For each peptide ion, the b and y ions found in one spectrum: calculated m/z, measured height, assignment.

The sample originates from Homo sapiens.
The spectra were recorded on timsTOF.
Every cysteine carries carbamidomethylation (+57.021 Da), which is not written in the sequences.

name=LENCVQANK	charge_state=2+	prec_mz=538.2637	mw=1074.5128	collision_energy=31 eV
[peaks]
(243.134 91%) (b2)
(460.251 25%) (y4)
(559.320 74%) (y5)
(719.350 100%) (y6)
(815.372 39%) (b7)
(833.393 62%) (y7)
(929.415 33%) (b8)
(962.436 41%) (y8)

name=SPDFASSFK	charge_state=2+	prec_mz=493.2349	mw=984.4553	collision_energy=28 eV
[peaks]
(294.181 56%) (y2)
(300.119 33%) (b3)
(447.187 16%) (b4)
(468.245 37%) (y4)
(539.282 100%) (y5)
(686.351 83%) (y6)
(801.378 27%) (y7)
(898.430 12%) (y8)

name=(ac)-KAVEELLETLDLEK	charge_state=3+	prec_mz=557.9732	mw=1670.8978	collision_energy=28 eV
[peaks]
(341.218 36%) (b3)
(356.697 67%) (b6^2+)
(424.224 100%) (y7^2+)
(584.827 58%) (b10^2+)
(666.351 60%) (y11^2+)
(712.388 59%) (b6)
(751.403 56%) (y13^2+)
(825.472 44%) (b7)
(847.441 35%) (y7)
(960.525 33%) (y8)
(1202.651 43%) (y10)

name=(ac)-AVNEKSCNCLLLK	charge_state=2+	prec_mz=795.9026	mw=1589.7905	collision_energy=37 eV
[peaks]
(260.197 63%) (y2)
(373.281 30%) (y3)
(456.209 45%) (b4)
(486.365 69%) (y4)
(584.304 71%) (b5)
(646.396 32%) (y5)
(671.336 26%) (b6)
(760.439 37%) (y6)
(831.367 70%) (b7)
(920.469 42%) (y7)
(945.409 43%) (b8)
(1007.501 100%) (y8)
(1105.440 38%) (b9)
(1218.524 41%) (b10)
(1331.608 20%) (b11)

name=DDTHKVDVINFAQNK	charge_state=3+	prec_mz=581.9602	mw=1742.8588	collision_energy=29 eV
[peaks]
(231.061 18%) (b2)
(389.214 61%) (y3)
(406.183 94%) (b7^2+)
(455.717 41%) (b8^2+)
(460.251 43%) (y4)
(512.259 70%) (b9^2+)
(574.309 45%) (y10^2+)
(597.263 52%) (b5)
(607.320 45%) (y5)
(678.333 84%) (b12^2+)
(706.886 31%) (y12^2+)
(721.363 46%) (y6)
(757.410 46%) (y13^2+)
(811.358 100%) (b7)
(834.447 38%) (y7)
(910.427 51%) (b8)
(1023.511 67%) (b9)

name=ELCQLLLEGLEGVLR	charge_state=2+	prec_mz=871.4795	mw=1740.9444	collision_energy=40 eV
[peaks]
(288.203 33%) (y2)
(387.271 28%) (y3)
(403.165 29%) (b3)
(444.293 85%) (y4)
(531.223 82%) (b4)
(573.336 23%) (y5)
(644.307 65%) (b5)
(686.420 45%) (y6)
(743.441 100%) (y7)
(757.391 35%) (b6)
(870.475 32%) (b7)
(872.484 57%) (y8)
(985.568 66%) (y9)
(999.518 30%) (b8)
(1056.539 19%) (b9)
(1098.652 24%) (y10)
(1169.623 44%) (b10)
(1211.736 21%) (y11)
(1339.794 25%) (y12)
(1499.825 15%) (y13)

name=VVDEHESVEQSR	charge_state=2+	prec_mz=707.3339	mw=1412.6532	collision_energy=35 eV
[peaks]
(390.210 80%) (y3)
(443.214 71%) (b4)
(519.252 100%) (y4)
(580.273 50%) (b5)
(618.321 38%) (y5)
(705.353 44%) (y6)
(709.315 28%) (b6)
(834.395 33%) (y7)
(971.454 59%) (y8)
(1100.497 29%) (y9)
(1215.524 87%) (y10)

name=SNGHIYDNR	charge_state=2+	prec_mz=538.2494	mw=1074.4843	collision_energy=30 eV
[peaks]
(289.162 77%) (y2)
(396.163 48%) (b4)
(404.189 84%) (y3)
(509.247 100%) (b5)
(567.252 100%) (y4)
(672.310 50%) (b6)
(680.336 77%) (y5)
(787.337 52%) (b7)
(817.395 45%) (y6)
(874.417 94%) (y7)

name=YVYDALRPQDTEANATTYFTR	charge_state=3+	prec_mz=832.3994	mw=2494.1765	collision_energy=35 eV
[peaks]
(263.139 64%) (b2)
(587.280 23%) (y10^2+)
(687.346 45%) (y5)
(725.350 24%) (b6)
(726.344 13%) (b12^2+)
(788.394 32%) (y6)
(807.873 78%) (y14^2+)
(818.884 52%) (b14^2+)
(854.402 34%) (b15^2+)
(859.431 51%) (y7)
(885.924 43%) (y15^2+)
(973.474 36%) (y8)
(978.504 56%) (b8)
(1036.982 40%) (b18^2+)
(1044.511 41%) (y9)
(1106.563 34%) (b9)
(1117.030 100%) (y19^2+)